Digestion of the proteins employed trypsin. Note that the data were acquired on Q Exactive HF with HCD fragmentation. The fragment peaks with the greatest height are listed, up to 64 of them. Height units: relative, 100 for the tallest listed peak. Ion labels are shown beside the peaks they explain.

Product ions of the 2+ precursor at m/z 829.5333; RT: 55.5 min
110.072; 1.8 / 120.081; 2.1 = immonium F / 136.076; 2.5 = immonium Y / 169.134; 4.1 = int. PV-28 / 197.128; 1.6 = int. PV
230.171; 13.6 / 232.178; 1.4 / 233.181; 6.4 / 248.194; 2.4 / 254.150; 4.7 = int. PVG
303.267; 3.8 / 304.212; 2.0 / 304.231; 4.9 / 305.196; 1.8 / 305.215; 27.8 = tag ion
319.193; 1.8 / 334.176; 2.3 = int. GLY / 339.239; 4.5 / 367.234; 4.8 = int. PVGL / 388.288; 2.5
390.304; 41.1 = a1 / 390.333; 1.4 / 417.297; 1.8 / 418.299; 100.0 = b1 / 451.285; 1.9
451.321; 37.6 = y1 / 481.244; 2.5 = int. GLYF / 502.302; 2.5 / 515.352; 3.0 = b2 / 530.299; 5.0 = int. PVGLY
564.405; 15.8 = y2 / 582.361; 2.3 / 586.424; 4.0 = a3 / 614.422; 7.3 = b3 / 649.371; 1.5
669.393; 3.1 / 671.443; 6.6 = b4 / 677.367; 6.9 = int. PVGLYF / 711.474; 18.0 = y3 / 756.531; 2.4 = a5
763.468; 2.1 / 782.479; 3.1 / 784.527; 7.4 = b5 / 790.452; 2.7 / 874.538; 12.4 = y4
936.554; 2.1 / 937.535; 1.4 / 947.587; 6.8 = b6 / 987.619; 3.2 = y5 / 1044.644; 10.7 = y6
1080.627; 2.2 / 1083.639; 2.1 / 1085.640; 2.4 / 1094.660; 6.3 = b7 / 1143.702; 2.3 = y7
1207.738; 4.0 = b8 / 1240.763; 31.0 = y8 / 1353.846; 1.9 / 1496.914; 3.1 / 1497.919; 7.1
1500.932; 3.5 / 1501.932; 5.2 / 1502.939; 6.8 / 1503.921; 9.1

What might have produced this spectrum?
(tmtpro)-LPVGLYFIK(tmtpro) [99%]

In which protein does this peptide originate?
Integrin alpha-4 (ITGA4, P13612), residues 679 to 687.